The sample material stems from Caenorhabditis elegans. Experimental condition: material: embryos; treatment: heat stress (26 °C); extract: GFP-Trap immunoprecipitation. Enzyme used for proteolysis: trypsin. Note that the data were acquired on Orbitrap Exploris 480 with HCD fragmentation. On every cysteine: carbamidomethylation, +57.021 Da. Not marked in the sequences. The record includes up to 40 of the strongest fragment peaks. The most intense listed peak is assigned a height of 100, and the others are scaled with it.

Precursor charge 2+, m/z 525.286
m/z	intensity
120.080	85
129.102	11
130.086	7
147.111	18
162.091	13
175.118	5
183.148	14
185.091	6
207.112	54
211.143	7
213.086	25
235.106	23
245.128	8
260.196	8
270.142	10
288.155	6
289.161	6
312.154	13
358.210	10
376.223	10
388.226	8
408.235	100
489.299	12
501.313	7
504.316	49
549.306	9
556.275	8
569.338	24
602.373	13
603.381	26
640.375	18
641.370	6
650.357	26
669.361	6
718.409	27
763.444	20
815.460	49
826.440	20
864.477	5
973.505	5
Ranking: {"FSPDVPFIK": "high"}
Mods: none
Chemical formula: C52H76N10O13
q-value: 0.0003
Protein: Cullin-2 (cul-2, Q17390)
Residues: 758-766
Residues whose order the peaks leave open: F1-S2, P6-F7
Fragment ions: {"120.080": "imm. F", "129.102": "y1-18", "130.086": "y1-17", "147.111": "y1", "185.091": "internal SP", "207.112": "a2", "213.086": "internal PD", "235.106": "b2", "245.128": "internal PF", "260.196": "y2", "312.154": "internal PDV", "358.210": "internal PFI", "408.235": "y7(2+)", "504.316": "y4", "556.275": "internal PDVPF", "603.381": "y5", "669.361": "internal PDVPFI", "718.409": "y6", "815.460": "y7"}